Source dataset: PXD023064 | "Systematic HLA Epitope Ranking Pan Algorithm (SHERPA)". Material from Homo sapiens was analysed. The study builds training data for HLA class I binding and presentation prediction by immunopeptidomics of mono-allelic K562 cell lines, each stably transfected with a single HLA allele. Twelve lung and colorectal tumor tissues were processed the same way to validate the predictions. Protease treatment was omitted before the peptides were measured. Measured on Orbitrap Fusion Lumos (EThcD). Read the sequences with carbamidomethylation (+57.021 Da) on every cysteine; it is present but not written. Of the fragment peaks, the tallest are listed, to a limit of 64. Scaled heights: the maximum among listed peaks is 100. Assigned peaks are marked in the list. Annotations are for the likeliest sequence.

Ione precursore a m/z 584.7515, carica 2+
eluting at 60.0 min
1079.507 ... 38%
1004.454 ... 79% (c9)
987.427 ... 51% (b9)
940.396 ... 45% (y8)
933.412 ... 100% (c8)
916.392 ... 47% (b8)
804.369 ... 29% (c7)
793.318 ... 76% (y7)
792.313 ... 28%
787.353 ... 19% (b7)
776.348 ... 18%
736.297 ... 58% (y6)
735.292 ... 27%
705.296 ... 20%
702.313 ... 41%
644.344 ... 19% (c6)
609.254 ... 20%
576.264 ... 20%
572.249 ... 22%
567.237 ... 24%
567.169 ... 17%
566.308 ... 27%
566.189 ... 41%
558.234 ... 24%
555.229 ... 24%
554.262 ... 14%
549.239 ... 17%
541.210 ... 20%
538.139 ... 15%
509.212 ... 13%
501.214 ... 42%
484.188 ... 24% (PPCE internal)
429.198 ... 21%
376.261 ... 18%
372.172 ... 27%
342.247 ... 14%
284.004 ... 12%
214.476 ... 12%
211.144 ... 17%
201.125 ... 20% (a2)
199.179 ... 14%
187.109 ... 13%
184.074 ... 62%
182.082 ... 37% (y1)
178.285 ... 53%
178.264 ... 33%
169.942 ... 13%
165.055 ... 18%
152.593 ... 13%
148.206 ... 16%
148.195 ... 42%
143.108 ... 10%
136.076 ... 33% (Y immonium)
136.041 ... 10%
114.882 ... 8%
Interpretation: EVFGPPCEAY, 0.99
PTMs: only the fixed ones | Formula: C53H73N11O17S | Calculated mass: 1167.4907 Da | Precursor mass error: -1.9 ppm | Intensity explained: 40% | Organism: Homo sapiens | Residues whose order the peaks leave open: E1-V2